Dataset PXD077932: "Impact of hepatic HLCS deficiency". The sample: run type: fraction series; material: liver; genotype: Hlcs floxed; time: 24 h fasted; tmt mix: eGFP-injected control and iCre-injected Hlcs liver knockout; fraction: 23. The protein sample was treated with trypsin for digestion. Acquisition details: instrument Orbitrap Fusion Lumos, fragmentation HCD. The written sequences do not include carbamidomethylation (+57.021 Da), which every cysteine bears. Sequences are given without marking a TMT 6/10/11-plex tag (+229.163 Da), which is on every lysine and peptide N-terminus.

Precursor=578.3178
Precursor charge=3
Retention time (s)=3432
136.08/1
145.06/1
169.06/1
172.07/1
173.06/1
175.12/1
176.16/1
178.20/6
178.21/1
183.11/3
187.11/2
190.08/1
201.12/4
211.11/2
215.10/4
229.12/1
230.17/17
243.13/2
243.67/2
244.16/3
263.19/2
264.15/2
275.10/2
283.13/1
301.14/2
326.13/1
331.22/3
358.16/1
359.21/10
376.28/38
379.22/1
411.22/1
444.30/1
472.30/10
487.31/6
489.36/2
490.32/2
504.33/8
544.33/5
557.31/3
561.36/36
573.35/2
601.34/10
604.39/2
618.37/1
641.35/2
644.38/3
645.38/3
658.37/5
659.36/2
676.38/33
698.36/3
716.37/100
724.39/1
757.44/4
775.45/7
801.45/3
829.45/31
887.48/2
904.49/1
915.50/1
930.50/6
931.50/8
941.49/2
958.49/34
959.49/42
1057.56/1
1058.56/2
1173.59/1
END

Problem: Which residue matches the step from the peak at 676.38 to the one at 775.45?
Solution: The match is valine (V): gap 99.07, residue mass 99.07.

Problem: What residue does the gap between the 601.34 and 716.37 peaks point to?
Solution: The match is aspartate (D): gap 115.03, residue mass 115.03.

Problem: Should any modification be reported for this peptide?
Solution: No, nothing to report.

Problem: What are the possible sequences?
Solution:
1. ELEDLEVDGQK [99%]

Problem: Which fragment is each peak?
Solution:
376.28 → y1
504.33 → y2
561.36 → y3
676.38 → y4
775.45 → y5
904.49 → y6
359.21 → b1
472.30 → b2
601.34 → b3
716.37 → b4
829.45 → b5
958.49 → b6
1057.56 → b7
487.31 → y2-NH3
244.16 → y2-NH3++
544.33 → y3-NH3
658.37 → y4-H2O
659.36 → y4-NH3
757.44 → y5-H2O
379.22 → y5-H2O++
698.36 → b4-H2O
331.22 → a1
444.30 → a2
573.35 → a3
801.45 → a5
930.50 → a6
145.06 → int DG-CO
173.06 → int DG
187.11 → int VD-CO
201.12 → int DL-CO
215.10 → int VD
229.12 → int DL
243.13 → int LE
358.16 → int LED
230.17 → intact tag